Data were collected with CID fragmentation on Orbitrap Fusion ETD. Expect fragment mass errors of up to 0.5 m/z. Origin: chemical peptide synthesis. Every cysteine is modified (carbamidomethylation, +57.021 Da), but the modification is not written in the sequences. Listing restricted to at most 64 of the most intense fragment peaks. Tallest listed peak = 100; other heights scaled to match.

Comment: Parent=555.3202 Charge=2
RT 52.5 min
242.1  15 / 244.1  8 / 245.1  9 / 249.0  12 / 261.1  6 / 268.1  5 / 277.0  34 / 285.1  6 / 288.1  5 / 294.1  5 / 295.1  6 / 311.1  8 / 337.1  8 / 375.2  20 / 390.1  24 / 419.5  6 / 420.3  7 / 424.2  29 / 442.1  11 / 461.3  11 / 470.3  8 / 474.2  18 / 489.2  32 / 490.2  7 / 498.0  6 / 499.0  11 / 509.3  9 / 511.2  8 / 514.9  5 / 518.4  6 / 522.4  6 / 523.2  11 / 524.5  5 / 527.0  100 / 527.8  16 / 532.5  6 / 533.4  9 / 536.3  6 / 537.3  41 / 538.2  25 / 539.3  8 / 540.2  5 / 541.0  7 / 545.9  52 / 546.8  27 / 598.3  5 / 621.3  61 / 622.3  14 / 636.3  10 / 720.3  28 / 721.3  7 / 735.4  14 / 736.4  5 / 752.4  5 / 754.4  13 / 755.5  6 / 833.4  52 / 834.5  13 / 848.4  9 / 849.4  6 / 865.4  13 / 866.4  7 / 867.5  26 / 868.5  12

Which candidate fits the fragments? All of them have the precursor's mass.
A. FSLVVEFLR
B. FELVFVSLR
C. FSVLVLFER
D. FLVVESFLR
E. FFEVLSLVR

B - FELVFVSLR. Looking at matched b and y ions, we get 2 for A, 12 for B, 1 for C, 4 for D and 6 for E.

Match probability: 0.99
Fragment matches:
288.1: y2
375.2: y3
474.2: y4
621.3: y5
311.1: y5^2
720.3: y6
833.4: y7
277.0: b2
390.1: b3
489.2: b4
636.3: b5
735.4: b6
249.0: a2
545.9: parent-H2O^2
490.2: b4 M+1
622.3: y5 M+1
721.3: y6 M+1
736.4: b6 M+1
834.5: y7 M+1